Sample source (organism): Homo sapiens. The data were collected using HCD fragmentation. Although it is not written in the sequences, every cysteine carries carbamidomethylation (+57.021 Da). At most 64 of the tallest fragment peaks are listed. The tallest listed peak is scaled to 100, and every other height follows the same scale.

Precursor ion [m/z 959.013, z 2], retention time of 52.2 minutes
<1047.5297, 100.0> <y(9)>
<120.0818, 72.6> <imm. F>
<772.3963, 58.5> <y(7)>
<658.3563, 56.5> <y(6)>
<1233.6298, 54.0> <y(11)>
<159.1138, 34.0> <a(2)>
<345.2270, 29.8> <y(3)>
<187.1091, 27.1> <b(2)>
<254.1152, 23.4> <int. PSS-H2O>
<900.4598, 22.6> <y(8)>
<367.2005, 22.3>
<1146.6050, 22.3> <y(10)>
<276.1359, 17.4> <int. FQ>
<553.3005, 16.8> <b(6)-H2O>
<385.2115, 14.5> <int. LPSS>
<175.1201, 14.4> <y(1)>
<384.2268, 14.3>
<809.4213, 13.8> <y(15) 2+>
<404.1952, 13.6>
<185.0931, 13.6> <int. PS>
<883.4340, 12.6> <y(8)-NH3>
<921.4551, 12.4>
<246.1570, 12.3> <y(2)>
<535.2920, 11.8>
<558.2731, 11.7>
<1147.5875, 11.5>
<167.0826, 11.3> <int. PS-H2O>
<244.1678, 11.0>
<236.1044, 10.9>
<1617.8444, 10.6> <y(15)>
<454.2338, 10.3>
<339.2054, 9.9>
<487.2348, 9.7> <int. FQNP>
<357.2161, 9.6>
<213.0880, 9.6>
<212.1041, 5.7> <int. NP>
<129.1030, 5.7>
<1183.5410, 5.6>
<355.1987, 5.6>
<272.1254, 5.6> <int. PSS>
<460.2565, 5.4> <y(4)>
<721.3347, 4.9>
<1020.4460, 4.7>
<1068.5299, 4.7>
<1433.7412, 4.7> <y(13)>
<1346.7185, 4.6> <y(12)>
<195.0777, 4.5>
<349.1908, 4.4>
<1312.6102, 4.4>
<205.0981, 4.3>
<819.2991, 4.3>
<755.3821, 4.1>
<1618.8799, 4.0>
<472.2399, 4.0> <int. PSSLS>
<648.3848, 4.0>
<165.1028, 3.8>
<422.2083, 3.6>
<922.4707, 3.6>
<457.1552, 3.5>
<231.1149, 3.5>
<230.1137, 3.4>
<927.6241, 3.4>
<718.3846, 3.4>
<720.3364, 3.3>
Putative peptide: SVLPSSLSVFQNPTDVAR
ID confidence: confident
Modified residues: none | Bond coverage: 14 of 17 | Measured neutral mass: 1916.011 Da | Residues whose order the peaks leave open: S1-V2, P4-S5, P13-T14